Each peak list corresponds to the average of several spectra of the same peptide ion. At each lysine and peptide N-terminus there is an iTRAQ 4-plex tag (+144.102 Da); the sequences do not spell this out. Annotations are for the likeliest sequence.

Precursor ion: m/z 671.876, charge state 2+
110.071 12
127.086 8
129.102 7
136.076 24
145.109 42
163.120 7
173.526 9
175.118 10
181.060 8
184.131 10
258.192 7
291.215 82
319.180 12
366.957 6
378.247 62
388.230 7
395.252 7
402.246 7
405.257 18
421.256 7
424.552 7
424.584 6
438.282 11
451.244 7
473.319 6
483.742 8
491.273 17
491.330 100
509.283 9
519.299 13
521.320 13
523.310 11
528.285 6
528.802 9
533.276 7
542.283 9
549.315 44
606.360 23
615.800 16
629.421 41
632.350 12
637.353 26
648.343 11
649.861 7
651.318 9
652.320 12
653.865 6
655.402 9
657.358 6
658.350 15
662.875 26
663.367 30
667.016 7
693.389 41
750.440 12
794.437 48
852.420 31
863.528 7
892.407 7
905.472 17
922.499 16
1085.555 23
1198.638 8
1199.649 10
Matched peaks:
291.22: y(1)
378.25: y(2)
491.33: y(3)
606.36: y(4)
693.39: y(5)
794.44: y(6)
922.50: y(7)
1085.56: y(8)
258.19: b(1)
421.26: b(2)
549.32: b(3)
852.42: b(6)
473.32: y(3)-H2O
905.47: y(7)-NH3
632.35: b(4)-H2O
521.32: a(3)
662.88: precursor-H2O^2+
663.37: precursor-NH3^2+
136.08: Imm-Y
145.11: tag ion
Likeliest peptide: LYQTSDLSK - 0.99
Monoisotopic mass: 1341.7384 Da
Explained intensity: 59%
Backbone bonds with an ion: 8 of 8
Order not fixed by the main ion series: none

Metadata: Organism(s): Plasmodium falciparum. Fragmented using HCD.